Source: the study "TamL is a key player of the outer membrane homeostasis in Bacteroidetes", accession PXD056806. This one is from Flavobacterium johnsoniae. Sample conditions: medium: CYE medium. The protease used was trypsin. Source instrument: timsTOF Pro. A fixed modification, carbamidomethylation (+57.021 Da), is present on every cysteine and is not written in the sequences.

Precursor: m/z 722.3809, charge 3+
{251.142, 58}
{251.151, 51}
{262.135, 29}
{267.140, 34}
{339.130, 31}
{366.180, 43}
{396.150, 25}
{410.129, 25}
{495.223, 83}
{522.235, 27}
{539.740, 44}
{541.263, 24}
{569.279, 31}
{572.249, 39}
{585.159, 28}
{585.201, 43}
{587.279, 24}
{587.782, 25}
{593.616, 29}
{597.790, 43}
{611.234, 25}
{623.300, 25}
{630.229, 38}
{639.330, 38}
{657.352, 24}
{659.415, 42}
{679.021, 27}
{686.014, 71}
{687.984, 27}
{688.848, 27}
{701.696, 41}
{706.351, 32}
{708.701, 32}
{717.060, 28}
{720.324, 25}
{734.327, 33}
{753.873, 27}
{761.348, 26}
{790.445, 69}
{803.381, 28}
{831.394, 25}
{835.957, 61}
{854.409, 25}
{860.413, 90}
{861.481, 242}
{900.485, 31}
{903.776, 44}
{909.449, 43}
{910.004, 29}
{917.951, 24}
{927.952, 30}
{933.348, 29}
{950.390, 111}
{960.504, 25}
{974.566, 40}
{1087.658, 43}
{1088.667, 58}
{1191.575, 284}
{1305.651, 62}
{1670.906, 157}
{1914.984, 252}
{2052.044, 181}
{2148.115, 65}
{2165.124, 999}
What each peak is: 659.415 y6, 790.445 y7 +M, 861.481 y8 +A, 974.566 y9 +I, 1087.658 y10 +L, 1670.906 y15, 835.957 y15 2+, 900.485 y16 2+ +E, 1914.984 y17 +D, 2052.044 y18 +H, 251.151 b2 +IH, 366.180 b3 +D, 495.223 b4 +E, 950.390 b8, 539.740 b9 2+ +K, 1191.575 b10 +L, 753.873 b13 2+ +IAM, 917.951 b16 2+ +QTV, 933.348 b8-NH3, 587.279 b10-H2O 2+, 587.782 b10-NH3 2+, 909.449 b16-NH3 2+, 2165.124 p, 1088.667 y10 13C
Proposed peptides: {"IHDEPNEDKLIAMQTVIAK": 0.99}
Calculated monoisotopic mass: 2164.1198 Da; Precursor error: +0.5 ppm; Share of listed intensity explained: 68%; Stretches of unproven order: P5-D8, Q14-V16, I17-K19